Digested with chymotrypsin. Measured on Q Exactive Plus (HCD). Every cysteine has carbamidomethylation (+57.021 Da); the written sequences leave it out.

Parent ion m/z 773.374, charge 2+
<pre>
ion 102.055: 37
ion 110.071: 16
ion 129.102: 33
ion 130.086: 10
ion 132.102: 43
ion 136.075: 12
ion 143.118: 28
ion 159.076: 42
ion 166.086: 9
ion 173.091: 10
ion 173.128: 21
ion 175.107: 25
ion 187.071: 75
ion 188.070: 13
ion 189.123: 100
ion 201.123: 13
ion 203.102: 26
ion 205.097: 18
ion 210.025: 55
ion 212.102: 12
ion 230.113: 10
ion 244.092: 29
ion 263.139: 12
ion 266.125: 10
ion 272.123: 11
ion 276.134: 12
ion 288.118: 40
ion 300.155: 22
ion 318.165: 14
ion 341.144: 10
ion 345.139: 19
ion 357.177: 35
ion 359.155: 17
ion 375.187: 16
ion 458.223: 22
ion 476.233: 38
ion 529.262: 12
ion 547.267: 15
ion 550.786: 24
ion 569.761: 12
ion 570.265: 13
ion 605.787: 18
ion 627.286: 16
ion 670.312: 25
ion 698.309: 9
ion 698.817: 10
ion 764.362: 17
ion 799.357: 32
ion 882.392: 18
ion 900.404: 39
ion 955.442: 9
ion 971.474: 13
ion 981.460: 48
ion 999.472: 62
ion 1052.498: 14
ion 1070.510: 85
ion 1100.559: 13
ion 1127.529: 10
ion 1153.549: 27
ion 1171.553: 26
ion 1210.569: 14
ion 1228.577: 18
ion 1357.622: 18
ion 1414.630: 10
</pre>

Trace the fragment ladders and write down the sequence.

The neutral mass of the precursor (m/z 773.374, 2+) is 1544.733 Da.

We read the y series from the C-terminus, starting from water plus a proton (19.018):
y1 132.102: +113.084 = L/I
y2 189.123: +57.021 = G
y3 318.165: +129.042 = E
y4 375.187: +57.022 = G
y5 476.233: +101.046 = T
y6 547.267: +71.034 = A
Delta mass, final y ion to intact peptide (MH+): 998.47 = a stretch that the mass alone does not identify

In the b series, reading runs from the N-terminus and begins at a proton (1.007):
b2 203.102: +202.095 = a gap that may be A + M, or T + T (this step gives no order)
b? 670.312: +467.210 = a stretch that the mass alone does not identify
b? 799.357: +129.045 = E
b? 900.404: +101.047 = T
b? 999.472: +99.068 = V
b? 1070.510: +71.038 = A
b? 1171.553: +101.043 = T
b? 1228.577: +57.024 = G
b? 1357.622: +129.045 = E
b? 1414.630: +57.008 = G
End of the b ladder to MH+ - H2O: 113.10 = L/I

Reading, N- to C-terminus: <gap 202.095><gap 467.210>ETVATGEGL (unresolved stretches are given as masses). Each L may be isoleucine.

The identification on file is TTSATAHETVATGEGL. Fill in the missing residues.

TT accounts for the 202.095 gap (calc. 202.095).
SATAH accounts for the 467.210 gap (calc. 467.213).
Whole peptide: calculated 1544.732 Da, measured 1544.733.

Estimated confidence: firm
Assigned peaks: E immonium (102.055) | H immonium (110.071) | y1 (132.102) | internal SA (159.076) | internal AT (173.091) | internal TV-28 (173.128) | a2 (175.107) | internal GE (187.071) | y2 (189.123) | internal TV (201.123) | b2 (203.102) | internal ATG-18 (212.102) | internal ATG (230.113) | internal GEG (244.092) | b3-18 (272.123) | internal TGE (288.118) | y3-18 (300.155) | y3 (318.165) | internal TGEG (345.139) | y4-18 (357.177) | internal ATGE (359.155) | y4 (375.187) | y5-18 (458.223) | y5 (476.233) | y6-18 (529.262) | y6 (547.267) | b13-18^2 (605.787) | b7 (670.312) | b15-18^2 (698.817) | prec-18^2 (764.362) | b8 (799.357) | b9-18 (882.392) | b9 (900.404) | a10 (971.474) | b10-18 (981.460) | b10 (999.472) | b11-18 (1052.498) | b11 (1070.510) | b12-18 (1153.549) | b12 (1171.553) | b13-18 (1210.569) | b13 (1228.577) | b14 (1357.622) | b15 (1414.630)